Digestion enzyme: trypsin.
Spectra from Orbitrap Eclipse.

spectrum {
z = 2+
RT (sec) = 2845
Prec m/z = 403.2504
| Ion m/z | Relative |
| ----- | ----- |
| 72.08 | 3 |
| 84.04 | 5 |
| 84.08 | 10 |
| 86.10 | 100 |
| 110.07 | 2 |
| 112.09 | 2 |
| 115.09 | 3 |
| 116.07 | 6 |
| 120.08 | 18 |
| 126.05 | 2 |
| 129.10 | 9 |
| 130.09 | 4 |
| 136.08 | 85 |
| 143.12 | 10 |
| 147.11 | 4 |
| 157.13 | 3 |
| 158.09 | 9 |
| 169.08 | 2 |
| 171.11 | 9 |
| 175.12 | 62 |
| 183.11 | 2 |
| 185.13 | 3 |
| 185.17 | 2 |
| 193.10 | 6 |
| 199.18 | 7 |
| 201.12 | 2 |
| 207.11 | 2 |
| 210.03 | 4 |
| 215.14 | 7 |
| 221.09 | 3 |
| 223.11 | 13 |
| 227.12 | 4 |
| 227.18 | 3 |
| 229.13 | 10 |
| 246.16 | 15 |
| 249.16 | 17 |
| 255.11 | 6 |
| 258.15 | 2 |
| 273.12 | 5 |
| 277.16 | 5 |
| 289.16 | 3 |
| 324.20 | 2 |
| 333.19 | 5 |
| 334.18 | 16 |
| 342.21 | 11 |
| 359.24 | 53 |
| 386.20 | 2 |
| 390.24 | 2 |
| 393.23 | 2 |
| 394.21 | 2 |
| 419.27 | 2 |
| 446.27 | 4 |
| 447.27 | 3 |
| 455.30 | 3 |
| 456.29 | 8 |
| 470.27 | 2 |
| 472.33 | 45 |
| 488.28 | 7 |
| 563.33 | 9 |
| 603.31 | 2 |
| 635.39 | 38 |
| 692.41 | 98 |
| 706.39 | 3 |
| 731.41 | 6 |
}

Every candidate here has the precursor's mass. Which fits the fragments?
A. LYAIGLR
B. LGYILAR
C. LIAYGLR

Answer: B, LGYILAR.

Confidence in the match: confident, 99%
Explained peaks: 175.12 -> y1; 246.16 -> y2; 359.24 -> y3; 472.33 -> y4; 635.39 -> y5; 692.41 -> y6; 171.11 -> b2; 334.18 -> b3; 447.27 -> b4; 158.09 -> y1-NH3; 229.13 -> y2-NH3; 342.21 -> y3-NH3; 455.30 -> y4-NH3; 143.12 -> a2; 419.27 -> a4; 157.13 -> int. LA-CO; 185.13 -> int. LA; 193.10 -> int. GY-CO; 199.18 -> int. IL-CO; 221.09 -> int. GY; 227.18 -> int. IL; 249.16 -> int. YI-CO; 277.16 -> int. YI; 390.24 -> int. YIL; 86.10 -> imm(L/I); 112.09 -> imm(R-NH3); 136.08 -> imm(Y)